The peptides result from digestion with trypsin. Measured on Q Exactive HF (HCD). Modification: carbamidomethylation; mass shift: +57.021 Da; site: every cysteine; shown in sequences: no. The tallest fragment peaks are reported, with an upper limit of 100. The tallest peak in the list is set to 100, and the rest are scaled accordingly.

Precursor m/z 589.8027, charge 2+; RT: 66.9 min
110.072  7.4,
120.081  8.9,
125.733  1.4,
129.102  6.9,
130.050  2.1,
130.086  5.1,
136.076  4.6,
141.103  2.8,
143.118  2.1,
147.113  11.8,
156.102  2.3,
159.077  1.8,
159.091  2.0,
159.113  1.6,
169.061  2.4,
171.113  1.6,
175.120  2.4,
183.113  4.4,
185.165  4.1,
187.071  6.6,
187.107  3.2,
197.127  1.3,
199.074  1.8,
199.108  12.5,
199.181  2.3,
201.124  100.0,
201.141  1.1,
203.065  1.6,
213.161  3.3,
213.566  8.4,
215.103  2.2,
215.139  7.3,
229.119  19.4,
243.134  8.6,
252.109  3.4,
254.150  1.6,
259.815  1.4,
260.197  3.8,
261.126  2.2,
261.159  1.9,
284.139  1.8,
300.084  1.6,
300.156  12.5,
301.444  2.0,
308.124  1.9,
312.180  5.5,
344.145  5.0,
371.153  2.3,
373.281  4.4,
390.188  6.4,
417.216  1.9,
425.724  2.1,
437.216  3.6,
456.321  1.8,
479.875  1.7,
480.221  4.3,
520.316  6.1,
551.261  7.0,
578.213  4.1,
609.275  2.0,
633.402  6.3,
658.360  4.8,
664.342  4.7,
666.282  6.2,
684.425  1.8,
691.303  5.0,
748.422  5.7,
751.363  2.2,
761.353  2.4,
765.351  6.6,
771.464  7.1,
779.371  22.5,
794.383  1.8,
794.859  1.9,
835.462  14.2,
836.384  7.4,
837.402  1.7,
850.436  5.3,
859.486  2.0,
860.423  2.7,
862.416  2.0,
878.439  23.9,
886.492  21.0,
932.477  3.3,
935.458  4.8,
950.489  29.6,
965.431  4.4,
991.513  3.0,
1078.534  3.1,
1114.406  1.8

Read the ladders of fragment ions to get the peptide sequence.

Converting the precursor at m/z 589.8027 (2+) to neutral mass gives 1177.591 Da.

Reading the y ions from the C-terminus, with water plus a proton (19.018) as the start:
y1 147.113: +128.095 = K
y2 260.197: +113.084 = L/I
y3 373.281: +113.084 = L/I
y4 520.316: +147.035 = M(+15.99)
y5 633.402: +113.086 = L/I
y6 748.422: +115.020 = D
y7 835.462: +87.040 = S
y8 950.489: +115.027 = D
Remainder from the last y ion to MH+: 228.11 = a gap (could be D + L/I, or E + V, or M + P, in either order)

b fragments, read from the N-terminus, starting with one proton (1.007):
b2 229.119: +228.112 = a gap (could be D + L/I, or E + V, or M + P, in either order)
b3 344.145: +115.026 = D

These singly charged ions give only part of the sequence: [228.112]DSDLM[+15.9949]LLK. I and L are not distinguished.

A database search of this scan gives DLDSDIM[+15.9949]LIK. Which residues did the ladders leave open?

- DL: calculated 228.111, observed 228.112
The whole peptide comes to 1177.590 Da, against 1177.591 measured.

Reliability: 99%
Marked peaks: a2+ 201.124; y8+ 950.489; y8-CH4SO+ 886.492; b2+ 229.119; y7+ 835.462; y1+ 147.113; y7-CH4SO+ 771.464; y1-H2O+ 129.102; y5+ 633.402; y4+ 520.316; y6+ 748.422; y1-NH3+ 130.086; b3+ 344.145; y3+ 373.281; y2+ 260.197; y8-H2O+ 932.477; y4-CH4SO+ 456.321; y6-CH4SO+ 684.425